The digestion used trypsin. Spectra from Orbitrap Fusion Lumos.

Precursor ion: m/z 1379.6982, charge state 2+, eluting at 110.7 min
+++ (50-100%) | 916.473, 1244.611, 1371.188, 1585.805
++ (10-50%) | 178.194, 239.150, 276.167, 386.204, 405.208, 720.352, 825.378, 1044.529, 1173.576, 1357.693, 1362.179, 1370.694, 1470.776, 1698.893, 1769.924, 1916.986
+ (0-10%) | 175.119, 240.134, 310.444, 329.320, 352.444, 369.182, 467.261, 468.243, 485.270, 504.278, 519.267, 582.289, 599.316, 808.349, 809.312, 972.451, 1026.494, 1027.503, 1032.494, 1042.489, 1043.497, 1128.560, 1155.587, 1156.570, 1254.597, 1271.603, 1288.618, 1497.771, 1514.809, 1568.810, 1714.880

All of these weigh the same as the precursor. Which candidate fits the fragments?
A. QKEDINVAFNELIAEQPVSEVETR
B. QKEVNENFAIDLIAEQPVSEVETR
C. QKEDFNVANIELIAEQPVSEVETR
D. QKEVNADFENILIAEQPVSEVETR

Option B. The matched b and y ions number 16 for A, 20 for B, 16 for C and 18 for D.

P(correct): 0.99
Annotation:
mz,ion
175.119,y1+
276.167,y2+
405.208,y3+
504.278,y4+
720.352,y6+
916.473,y8+
1044.529,y9+
1244.611,y11+
1357.693,y12+
1470.776,y13+
1698.893,y15+
1769.924,y16+
1916.986,y17+
386.204,b3+
485.270,b4+
599.316,b5+
1173.576,b10+
1288.618,b11+
1585.805,b14+
1714.880,b15+
1027.503,y9-NH3+
1128.560,y20-H2O++
239.150,b2-H2O+
240.134,b2-NH3+
369.182,b3-NH3+
467.261,b4-H2O+
468.243,b4-NH3+
582.289,b5-NH3+
825.378,b7-NH3+
972.451,b8-NH3+
1042.489,b9-H2O+
1155.587,b10-H2O+
1156.570,b10-NH3+
1271.603,b11-NH3+
1497.771,b13-NH3+
1568.810,b14-NH3+
1370.694,parent-H2O++
1371.188,parent-NH3++
1043.497,b9-H2O+ 13C